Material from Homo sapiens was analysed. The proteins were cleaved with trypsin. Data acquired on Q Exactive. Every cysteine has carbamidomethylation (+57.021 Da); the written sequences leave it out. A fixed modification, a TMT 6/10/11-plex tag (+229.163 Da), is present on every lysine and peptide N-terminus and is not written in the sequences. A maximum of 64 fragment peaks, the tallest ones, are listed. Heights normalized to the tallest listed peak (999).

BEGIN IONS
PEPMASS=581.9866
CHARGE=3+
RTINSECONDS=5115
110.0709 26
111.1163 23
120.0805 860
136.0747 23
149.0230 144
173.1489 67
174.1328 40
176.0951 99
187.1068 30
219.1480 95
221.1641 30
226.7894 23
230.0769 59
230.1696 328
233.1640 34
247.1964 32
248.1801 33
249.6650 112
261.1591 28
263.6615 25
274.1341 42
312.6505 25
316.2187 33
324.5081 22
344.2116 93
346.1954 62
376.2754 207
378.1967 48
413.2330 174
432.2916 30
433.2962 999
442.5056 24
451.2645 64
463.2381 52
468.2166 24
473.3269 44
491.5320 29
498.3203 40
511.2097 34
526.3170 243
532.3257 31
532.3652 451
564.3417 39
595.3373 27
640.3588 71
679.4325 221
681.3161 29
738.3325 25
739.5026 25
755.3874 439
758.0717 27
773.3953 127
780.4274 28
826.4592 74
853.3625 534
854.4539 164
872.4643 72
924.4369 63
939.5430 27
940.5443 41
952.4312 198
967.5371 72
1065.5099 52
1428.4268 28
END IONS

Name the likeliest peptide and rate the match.
NS(+79.97)LGGDVLFVGK
P(correct): 0.99
Also possible: none in contention

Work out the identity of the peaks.
y2 = 433.2962 | F immonium = 120.0805 | b6 = 853.3625 | y3 = 532.3652 | b6-H3PO4 = 755.3874 | cleaved tag = 230.1696 | b3-H3PO4 = 526.3170 | y4 = 679.4325 | y1 = 376.2754 | b7 = 952.4312 | b2-H3PO4 = 413.2330 | b7-H3PO4 = 854.4539 | b1 = 344.2116 | b8-H3PO4 = 967.5371 | b5-H3PO4 = 640.3588 | a7 = 924.4369 | internal GGD = 230.0769 | b8 = 1065.5099 | internal LF-CO = 233.1640 | b2 = 511.2097 | a1 = 316.2187 | y8++ = 532.3257 | b4 = 681.3161 | internal LF = 261.1591 | b5 = 738.3325

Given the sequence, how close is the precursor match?
From the calculated m/z, 581.9864, an error of +0.3 ppm follows.